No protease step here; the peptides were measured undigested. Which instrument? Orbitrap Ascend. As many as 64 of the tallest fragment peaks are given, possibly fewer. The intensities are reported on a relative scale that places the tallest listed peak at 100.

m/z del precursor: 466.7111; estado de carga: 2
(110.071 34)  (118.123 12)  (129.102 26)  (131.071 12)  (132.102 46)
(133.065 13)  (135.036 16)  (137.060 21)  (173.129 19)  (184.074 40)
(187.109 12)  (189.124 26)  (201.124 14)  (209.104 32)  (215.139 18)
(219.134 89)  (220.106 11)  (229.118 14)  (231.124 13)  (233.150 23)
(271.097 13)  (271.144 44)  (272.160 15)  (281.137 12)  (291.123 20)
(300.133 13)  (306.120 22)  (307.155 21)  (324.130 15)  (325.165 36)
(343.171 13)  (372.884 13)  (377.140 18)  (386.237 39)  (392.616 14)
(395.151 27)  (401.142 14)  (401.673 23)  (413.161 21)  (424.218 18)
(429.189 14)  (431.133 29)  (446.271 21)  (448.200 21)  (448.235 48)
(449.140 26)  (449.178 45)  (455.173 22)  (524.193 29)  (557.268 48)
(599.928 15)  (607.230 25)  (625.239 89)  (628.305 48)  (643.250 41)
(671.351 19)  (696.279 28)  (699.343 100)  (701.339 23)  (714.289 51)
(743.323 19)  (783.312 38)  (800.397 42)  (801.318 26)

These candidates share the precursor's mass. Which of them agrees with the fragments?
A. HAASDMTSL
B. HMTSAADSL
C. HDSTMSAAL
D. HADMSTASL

(D)
Matching b and y ions: 5 for A, 5 for B, 2 for C and 8 for D.

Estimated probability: 99%
Ions assigned: y1 at 132.102 | y2 at 219.134 | b2 at 209.104 | b3 at 324.130 | b4 at 455.173 | b6 at 643.250 | b7 at 714.289 | b8 at 801.318 | y2-H2O at 201.124 | y3-H2O at 272.160 | b3-H2O at 306.120 | b5-H2O at 524.193 | b6-H2O at 625.239 | b7-H2O at 696.279 | b8-H2O at 783.312 | H immonium at 110.071